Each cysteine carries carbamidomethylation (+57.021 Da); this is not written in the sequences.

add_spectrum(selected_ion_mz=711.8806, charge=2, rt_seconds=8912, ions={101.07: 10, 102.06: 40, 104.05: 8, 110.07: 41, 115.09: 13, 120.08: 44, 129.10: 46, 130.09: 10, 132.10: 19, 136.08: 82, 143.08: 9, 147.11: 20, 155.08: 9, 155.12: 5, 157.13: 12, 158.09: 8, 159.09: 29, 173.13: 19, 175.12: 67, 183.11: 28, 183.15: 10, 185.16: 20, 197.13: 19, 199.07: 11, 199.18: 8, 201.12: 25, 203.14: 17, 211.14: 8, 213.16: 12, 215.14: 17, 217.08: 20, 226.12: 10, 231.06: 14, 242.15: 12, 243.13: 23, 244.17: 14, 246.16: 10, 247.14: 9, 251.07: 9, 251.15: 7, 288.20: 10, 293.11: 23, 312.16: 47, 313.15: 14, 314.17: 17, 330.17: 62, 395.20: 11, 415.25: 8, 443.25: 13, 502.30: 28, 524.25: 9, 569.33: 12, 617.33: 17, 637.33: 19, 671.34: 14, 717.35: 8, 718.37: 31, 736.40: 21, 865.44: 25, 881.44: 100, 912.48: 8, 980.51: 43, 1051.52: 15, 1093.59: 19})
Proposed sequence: LSELVYTDVLDR
Assignment confidence: confident
Also possible: none in contention
PTMs: none | Theoretical neutral mass: 1421.7402 Da | Precursor mass error: +4.5 ppm | Cleavages seen: 8 of 11 | Protein match: Marginal zone B- and B1-cell-specific protein (MZB1, Q8WU39) | Stretches of unproven order: L1-S2, V9-D11
Peak annotations: 102.06: imm(E); 136.08: imm(Y); 158.09: y1-NH3; 173.13: a2; 175.12: y1; 183.11: b2-H2O; 185.16: int(LV-CO); 199.07: int(SE-H2O); 201.12: b2; 213.16: int(LV); 215.14: int(EL-CO); 217.08: int(SE); 243.13: int(EL); 312.16: b3-H2O; 330.17: b3; 415.25: a4; 443.25: b4; 502.30: y4; 617.33: y5; 718.37: y6; 881.44: y7; 980.51: y8; 1093.59: y9

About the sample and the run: Sample from Homo sapiens. Sample details: material: colon mucosa biopsy; clinical group: rheumatoid arthritis, gastrointestinal healthy; method: label-free LC-MS/MS, Q Exactive Plus, positive DDA. The method of fragmentation was HCD.